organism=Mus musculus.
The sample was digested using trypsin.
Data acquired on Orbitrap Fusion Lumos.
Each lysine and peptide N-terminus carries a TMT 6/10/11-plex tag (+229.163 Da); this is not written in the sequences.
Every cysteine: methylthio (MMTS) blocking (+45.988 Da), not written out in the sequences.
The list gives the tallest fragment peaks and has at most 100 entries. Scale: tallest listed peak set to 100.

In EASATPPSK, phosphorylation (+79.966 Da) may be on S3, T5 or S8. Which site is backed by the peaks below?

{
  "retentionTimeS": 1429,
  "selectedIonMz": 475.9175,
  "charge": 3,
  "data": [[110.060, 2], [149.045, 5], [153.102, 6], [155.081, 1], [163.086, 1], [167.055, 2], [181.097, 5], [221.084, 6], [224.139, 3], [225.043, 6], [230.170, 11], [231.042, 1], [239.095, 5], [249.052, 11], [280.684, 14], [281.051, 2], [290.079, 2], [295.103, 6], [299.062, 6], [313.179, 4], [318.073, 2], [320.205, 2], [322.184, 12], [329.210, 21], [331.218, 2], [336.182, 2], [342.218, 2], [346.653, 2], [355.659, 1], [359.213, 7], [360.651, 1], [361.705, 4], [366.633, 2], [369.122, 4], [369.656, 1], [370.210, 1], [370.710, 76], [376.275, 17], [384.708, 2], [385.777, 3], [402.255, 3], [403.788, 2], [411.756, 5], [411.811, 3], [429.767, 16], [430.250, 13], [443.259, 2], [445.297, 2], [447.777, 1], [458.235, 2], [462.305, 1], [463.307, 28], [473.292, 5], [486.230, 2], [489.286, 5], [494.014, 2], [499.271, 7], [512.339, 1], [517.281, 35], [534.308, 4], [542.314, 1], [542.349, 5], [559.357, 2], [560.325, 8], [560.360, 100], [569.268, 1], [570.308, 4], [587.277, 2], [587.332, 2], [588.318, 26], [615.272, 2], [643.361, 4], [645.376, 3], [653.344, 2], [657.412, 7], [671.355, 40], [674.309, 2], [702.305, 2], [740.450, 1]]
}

Checked against b(3) at 517.281 and b(4) at 588.318: T5 fits, no fit for S3. ion(s): y(4)++ at 329.210, y(2) at 463.307 and y(3) at 560.360 | fits: T5 | does not fit: S8. Assigned site T5: EASAT[Phospho]PPSK.

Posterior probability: 99%
Assignments: y(1) = 376.28; y(2) = 463.31; y(3) = 560.36; y(3)++ = 280.68; y(4) = 657.41; y(4)++ = 329.21; b(1) = 359.21; b(2) = 430.25; b(3) = 517.28; b(4) = 588.32; y(2)-H2O = 445.30; y(3)-H2O = 542.35; y(4)-H2O++ = 320.21; y(5)-H3PO4 = 740.45; b(3)-H2O = 499.27; b(4)-H2O = 570.31; b(5)-H3PO4 = 671.36; a(1) = 331.22; a(2) = 402.26; a(3) = 489.29; a(4) = 560.33; prec-H3PO4+++ = 443.26; intact tag = 230.17